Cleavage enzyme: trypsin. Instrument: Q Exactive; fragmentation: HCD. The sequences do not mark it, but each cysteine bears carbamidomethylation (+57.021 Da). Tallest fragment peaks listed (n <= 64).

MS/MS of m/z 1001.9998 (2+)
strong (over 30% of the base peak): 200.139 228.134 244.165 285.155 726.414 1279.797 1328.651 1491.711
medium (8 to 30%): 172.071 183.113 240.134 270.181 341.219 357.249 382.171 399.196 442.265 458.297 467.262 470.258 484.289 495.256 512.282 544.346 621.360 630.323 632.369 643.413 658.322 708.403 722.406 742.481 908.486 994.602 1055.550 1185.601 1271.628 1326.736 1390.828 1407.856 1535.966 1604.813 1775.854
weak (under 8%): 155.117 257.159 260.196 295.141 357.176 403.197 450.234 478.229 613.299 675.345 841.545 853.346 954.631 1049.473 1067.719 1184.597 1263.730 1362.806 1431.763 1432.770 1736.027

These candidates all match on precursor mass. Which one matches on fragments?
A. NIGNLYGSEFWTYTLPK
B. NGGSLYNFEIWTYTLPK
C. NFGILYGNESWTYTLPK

It's A: NIGNLYGSEFWTYTLPK. For the b and y ions, the match counts are 17 for A, 7 for B and 6 for C.

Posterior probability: 0.99
Ion assignments:
int GN 172.07
a2 200.14
b2 228.13
y2 244.17
a3 257.16
b3 285.16
y3 357.25
b4-17 382.17
b4 399.20
y4 458.30
a5 484.29
b5-17 495.26
b5 512.28
y5 621.36
b6-17 658.32
b6 675.35
y6 722.41
y7 908.49
y8 1055.55
y9 1184.60
y9 M+1 1185.60
y10 1271.63
y11 1328.65
y12 1491.71
y15 1775.85